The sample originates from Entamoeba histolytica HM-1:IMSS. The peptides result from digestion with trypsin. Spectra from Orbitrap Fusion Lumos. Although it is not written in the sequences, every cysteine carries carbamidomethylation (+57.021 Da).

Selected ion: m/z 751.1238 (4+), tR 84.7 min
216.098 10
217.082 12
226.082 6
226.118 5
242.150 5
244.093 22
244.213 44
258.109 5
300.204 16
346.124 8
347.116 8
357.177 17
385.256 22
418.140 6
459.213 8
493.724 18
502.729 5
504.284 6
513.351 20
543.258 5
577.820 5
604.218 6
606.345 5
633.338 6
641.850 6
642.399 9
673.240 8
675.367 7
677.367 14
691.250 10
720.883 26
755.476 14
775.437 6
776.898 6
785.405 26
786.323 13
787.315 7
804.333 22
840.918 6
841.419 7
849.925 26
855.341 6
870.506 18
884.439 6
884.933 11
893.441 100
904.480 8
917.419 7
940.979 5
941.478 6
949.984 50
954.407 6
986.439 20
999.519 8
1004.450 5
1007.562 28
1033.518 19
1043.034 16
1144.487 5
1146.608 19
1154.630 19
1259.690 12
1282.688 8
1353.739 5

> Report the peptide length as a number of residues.
The peptide is 25 residues long.

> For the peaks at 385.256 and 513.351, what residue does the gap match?
The two peaks differ by 128.095; this matches lysine (K), residue mass 128.095.

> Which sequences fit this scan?
WCQESLLSVISEESAQFHDIEKPLR
Posterior probability: 0.99
Also possible: none close

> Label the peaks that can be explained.
893.441 y15(2+); 949.984 y16(2+); 1007.562 y8; 785.405 y13(2+); 849.925 y14(2+); 720.883 y12(2+); 804.333 b6; 385.256 y3; 513.351 y4; 986.439 b8-H2O; 1154.630 y9; 870.506 y7; 1043.034 y18(2+); 677.367 y11(2+); 755.476 y6; 786.323 b6-H2O; 217.082 int(ES); 884.933 y15-NH3(2+); 691.250 b5; 642.399 y5; 673.240 b5-H2O; 999.519 y17(2+); 1282.688 y10; 347.116 b2; 346.124 int(SEE); 787.315 b6-NH3; 841.419 y14-NH3(2+); 917.419 b7; 941.478 y16-NH3(2+); 504.284 y8(2+); 776.898 y13-NH3(2+); 633.338 y10-NH3(2+); 884.439 y15-H2O(2+); 840.918 y14-H2O(2+); 418.140 int(CQE); 641.850 y10(2+); 604.218 b4; 258.109 int(QE); 577.820 y9(2+); 1004.450 b8; 940.979 y16-H2O(2+); 1353.739 y11